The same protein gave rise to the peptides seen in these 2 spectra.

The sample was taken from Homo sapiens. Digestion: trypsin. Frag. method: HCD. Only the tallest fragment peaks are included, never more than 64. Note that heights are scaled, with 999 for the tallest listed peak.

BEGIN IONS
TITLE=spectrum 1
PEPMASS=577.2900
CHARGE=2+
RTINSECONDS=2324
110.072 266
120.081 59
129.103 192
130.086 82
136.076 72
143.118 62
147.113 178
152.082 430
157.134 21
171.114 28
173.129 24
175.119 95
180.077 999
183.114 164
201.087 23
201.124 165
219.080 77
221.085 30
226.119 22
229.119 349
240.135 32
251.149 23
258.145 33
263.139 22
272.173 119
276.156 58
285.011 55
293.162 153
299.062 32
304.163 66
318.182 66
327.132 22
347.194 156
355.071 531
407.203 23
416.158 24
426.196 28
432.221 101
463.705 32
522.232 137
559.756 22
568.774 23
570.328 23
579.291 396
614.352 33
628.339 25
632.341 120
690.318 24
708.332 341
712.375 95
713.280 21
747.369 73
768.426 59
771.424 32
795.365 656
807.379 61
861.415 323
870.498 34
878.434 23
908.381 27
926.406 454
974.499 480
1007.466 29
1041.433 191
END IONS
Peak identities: b1 at 180.077; y8 at 974.499; a1 at 152.082; y7 at 861.415; Imm-H at 110.072; y1-H2O at 129.103; y1 at 147.113; y3 at 347.194; b2 at 293.162; b4 at 522.232; y5 at 632.341; y1-NH3 at 130.086; y6 at 747.369; int. VA-CO at 143.118; b6 at 807.379; y2 at 276.156; y2-H2O at 258.145; b8 at 1007.466; int. VA at 171.114; int. NDW at 416.158; int. AE at 201.087; b3 at 407.203; p-NH3++ at 568.774
Ranking:
1. [Acetyl]-HINDWVAEK [0.90]

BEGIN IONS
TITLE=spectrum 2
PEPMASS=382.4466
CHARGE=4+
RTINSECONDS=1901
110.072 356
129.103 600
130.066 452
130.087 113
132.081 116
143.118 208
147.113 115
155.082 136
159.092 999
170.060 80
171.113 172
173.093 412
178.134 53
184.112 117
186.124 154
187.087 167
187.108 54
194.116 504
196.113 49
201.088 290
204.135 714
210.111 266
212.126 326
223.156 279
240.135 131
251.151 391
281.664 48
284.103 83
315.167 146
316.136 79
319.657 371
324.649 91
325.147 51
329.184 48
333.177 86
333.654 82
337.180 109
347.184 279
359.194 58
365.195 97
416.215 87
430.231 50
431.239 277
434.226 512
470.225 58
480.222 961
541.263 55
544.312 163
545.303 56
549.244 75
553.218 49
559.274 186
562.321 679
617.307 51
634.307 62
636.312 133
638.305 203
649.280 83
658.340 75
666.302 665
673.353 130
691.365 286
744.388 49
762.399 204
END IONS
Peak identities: Imm-W at 159.092; b4 at 480.222; y2 at 204.135; y5 at 562.321; b5 at 666.302; y1-H2O at 129.103; y4 at 434.226; int. AE-CO at 173.093; b2 at 251.151; Imm-H at 110.072; int. AE at 201.088; y6 at 691.365; b3-H2O at 347.184; a2 at 223.156; y8++ at 431.239; int. VA-CO at 143.118; y7 at 762.399; a5 at 638.305; int. VA at 171.113; y5-H2O at 544.312; y2-H2O at 186.124; y3-H2O at 315.167; y6-H2O at 673.353; y1 at 147.113; y1-NH3 at 130.087; y6-H2O++ at 337.180; b3 at 365.195; b5-H2O++ at 324.649; y4-H2O at 416.215; y3 at 333.177; b5-NH3 at 649.280; b5++ at 333.654; int. EKT at 359.194; y2-NH3 at 187.108; int. AEKT at 430.231; y7-H2O at 744.388; int. AEK at 329.184; y5++ at 281.664
Ranking:
1. HINDWVAEKTEGK [0.99]

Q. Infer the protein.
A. Serpin B8 (SERPINB8, P50452).

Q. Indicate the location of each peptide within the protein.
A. HINDWVAEK (131-139), HINDWVAEKTEGK (131-143).

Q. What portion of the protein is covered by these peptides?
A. Covered: 13 of 374 residues = 3%.